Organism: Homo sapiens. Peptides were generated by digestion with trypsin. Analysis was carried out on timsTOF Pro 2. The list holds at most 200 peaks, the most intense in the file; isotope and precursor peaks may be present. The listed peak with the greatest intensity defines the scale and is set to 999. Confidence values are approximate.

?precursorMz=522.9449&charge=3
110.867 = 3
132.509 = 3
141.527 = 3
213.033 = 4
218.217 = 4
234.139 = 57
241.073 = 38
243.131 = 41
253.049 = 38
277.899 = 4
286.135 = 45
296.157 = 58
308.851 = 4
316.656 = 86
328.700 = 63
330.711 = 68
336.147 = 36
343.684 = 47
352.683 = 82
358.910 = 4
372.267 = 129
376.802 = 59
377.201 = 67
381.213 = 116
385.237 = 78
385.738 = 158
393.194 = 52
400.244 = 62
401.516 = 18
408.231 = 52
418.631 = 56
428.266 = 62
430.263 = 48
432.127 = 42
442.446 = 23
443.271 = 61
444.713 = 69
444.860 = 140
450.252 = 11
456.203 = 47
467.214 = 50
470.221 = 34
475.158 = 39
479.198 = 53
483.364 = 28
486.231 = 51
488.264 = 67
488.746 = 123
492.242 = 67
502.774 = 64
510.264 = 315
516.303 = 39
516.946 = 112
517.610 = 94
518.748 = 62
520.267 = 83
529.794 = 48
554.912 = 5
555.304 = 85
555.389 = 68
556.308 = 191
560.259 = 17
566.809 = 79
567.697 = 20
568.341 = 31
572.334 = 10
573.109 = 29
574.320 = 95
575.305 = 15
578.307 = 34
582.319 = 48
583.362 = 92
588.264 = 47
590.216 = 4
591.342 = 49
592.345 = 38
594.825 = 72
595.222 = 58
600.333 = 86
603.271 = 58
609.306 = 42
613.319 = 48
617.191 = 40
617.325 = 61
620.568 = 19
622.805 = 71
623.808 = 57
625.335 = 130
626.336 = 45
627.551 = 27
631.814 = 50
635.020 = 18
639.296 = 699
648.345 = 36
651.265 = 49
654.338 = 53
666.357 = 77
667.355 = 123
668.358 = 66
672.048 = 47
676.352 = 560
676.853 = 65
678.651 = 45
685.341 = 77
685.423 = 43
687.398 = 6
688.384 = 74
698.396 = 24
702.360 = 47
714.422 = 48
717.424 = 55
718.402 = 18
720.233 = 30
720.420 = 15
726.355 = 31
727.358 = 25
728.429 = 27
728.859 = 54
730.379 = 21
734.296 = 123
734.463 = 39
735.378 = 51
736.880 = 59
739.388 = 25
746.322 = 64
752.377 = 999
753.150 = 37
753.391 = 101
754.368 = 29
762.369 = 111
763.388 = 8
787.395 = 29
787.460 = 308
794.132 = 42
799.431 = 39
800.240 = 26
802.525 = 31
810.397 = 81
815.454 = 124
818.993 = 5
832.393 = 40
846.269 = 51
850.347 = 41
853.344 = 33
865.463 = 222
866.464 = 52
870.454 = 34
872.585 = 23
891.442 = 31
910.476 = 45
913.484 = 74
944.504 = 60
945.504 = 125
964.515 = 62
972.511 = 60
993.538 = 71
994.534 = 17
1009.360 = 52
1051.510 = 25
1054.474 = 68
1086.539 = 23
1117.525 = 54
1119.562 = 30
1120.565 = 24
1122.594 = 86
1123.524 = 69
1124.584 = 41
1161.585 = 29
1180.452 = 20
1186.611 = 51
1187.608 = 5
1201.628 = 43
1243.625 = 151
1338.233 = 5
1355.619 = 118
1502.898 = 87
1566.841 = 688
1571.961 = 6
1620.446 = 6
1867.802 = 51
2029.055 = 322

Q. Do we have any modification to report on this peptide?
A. Modifications to report: none.

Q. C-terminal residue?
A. Residue: lysine (K).

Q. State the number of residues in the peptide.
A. It contains 13 residues.

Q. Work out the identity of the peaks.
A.
381.213: y3 +FSK
510.264: y4 +E
639.296: y5 +E
752.377: y6 +L
865.463: y7 +I
993.538: y8 +Q
676.352: y11²⁺ +TKE
574.320: b5
815.454: b7 +QI
408.231: b7²⁺
1186.611: b10 +LEE
667.355: b11²⁺ +F
492.242: y4-H2O
488.264: y8-H2O²⁺
488.746: y8-NH3²⁺
617.325: y10-NH3²⁺
556.308: b5-H2O
685.341: b6-NH3
702.360: b12-NH3²⁺
787.460: a7
516.946: p-H2O³⁺
1566.841: p
676.853: y11²⁺ iso1
866.464: y7 iso1
994.534: y8 iso1
1187.608: b10 iso1

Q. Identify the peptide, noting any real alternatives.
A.
#1 SKTKEQILEEFSK - 99%

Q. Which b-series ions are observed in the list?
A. b5, b7, b10 and b11.

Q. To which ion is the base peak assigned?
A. Assignment for m/z 752.377: y6, i.e. the last 6 residues (LEEFSK), charge 1+.

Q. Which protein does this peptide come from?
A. Heterogeneous nuclear ribonucleoprotein Q (SYNCRIP, O60506), residues 253 to 265.

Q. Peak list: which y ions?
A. y3, y4, y5, y6, y7, y8 and y11.